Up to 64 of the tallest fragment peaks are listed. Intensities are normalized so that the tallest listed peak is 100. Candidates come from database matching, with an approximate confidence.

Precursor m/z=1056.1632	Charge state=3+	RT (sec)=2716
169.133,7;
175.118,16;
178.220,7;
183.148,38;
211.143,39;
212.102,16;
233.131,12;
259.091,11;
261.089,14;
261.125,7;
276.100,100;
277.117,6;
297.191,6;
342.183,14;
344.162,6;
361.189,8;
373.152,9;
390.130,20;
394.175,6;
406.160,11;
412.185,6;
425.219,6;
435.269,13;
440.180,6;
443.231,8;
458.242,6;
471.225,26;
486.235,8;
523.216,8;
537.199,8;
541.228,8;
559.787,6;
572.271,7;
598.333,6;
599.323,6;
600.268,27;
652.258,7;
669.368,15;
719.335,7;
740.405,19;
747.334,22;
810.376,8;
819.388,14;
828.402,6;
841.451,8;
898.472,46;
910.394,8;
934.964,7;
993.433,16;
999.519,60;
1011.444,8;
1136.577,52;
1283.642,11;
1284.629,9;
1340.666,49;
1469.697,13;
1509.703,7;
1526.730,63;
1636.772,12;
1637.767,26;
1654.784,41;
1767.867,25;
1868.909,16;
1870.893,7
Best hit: GAM[+15.9949]LPLMEEFYTIQGEGFHTGTAAYFIR
Estimated probability: 0.99
Competing matches: none
Calculated monoisotopic mass: 3165.4940 Da | Share of listed intensity explained: 86% | Cleavages seen: 19 of 27 | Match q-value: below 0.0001 | Protein match: 7-carboxy-7-deazaguanine synthase (queE, A5FMQ1) | Location: 13-40 | Protein's organism: Flavobacterium johnsoniae | Neutral mass: 3165.468 Da | Order not fixed by the main ion series: G1-M3, L4-P5, M7-Y11, F26-I27
Fragment assignments: 175.12 (y1), 183.15 (int(LP-CO)), 211.14 (int(LP)), 212.10 (b3-CH4SO), 233.13 (int(M[+15.9949]L-CO)), 259.09 (int(EE)), 261.09 (int(ME)), 261.13 (int(M[+15.9949]L)), 276.10 (b3), 277.12 (int(EF)), 342.18 (int(PLM)), 390.13 (int(MEE)), 394.18 (int(FYT-H2O)), 406.16 (int(EEF)), 412.19 (int(FYT)), 435.27 (y3), 440.18 (int(EFY)), 458.24 (a5), 471.23 (int(PLME)), 486.24 (b5), 537.20 (int(MEEF)), 541.23 (int(EFYT)), 559.79 (y10-H2O²⁺), 598.33 (y4), 599.32 (b6), 600.27 (int(PLMEE)), 669.37 (y5), 740.41 (y6), 747.33 (int(PLMEEF)), 819.39 (y15-NH3²⁺), 841.45 (y7), 898.47 (y8), 934.96 (y17²⁺), 999.52 (y9), 1136.58 (y10), 1283.64 (y11), 1340.67 (y12), 1469.70 (y13), 1509.70 (y14-NH3), 1526.73 (y14), 1636.77 (y15-H2O), 1637.77 (y15-NH3), 1654.78 (y15), 1767.87 (y16), 1868.91 (y17)

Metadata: Organism of origin: Flavobacterium johnsoniae UW101. Conditions of this sample: strain: UW101; material: soluble fraction; extract: SDS-PAGE gel bands, trypsin digest. Digestion enzyme: trypsin. The data come from Orbitrap Fusion Lumos.